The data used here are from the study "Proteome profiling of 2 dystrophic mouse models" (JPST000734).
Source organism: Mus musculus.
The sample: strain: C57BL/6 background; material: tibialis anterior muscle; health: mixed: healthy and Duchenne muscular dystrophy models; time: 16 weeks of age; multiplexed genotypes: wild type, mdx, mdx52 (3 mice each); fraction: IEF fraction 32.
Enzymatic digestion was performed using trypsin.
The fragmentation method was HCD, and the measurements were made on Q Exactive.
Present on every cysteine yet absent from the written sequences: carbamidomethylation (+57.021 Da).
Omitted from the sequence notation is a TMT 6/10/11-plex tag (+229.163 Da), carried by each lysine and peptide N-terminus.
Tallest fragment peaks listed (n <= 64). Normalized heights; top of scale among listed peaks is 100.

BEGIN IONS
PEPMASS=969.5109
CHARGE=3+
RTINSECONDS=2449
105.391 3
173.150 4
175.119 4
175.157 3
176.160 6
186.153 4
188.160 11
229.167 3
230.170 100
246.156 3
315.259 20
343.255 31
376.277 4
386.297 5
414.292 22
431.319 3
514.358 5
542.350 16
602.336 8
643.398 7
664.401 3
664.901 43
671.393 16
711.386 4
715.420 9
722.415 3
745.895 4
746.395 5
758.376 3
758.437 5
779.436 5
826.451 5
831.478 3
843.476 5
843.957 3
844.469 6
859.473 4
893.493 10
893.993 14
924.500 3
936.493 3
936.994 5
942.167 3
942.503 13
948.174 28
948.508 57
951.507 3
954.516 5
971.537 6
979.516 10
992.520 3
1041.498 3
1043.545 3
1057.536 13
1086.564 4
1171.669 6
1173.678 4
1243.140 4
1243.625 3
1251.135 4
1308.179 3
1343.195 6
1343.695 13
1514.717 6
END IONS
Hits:
  LAQESTM(ox)DVENDKQQLD(-h2o)EK - 75%
  LAQESTM(ox)DVENDKQQLDE(-h2o)K - 10%
The peaks do not settle the modification site.
From protein: Myosin-1 (Myh1, Q5SX40)
Explained peaks (first sequence): 230.170 = intact tag, 315.259 = a1, 343.255 = b1, 376.277 = y1, 386.297 = a2, 414.292 = b2, 514.358 = a3, 542.350 = b3, 602.336 = y3, 643.398 = a4, 664.901 = y7 2+, 671.393 = b4, 715.420 = y4, 722.415 = y8 2+, 779.436 = y9 2+, 826.451 = y5-NH3, 831.478 = a6, 843.476 = y5, 843.957 = y10 2+, 859.473 = b6, 893.493 = y11 2+, 893.993 = y11 2+ isotope, 948.174 = precursor-CH4SO 3+, 948.508 = precursor-CH4SO 3+ isotope, 954.516 = y6-NH3, 971.537 = y6, 1057.536 = b8-CH4SO, 1514.717 = b12-CH4SO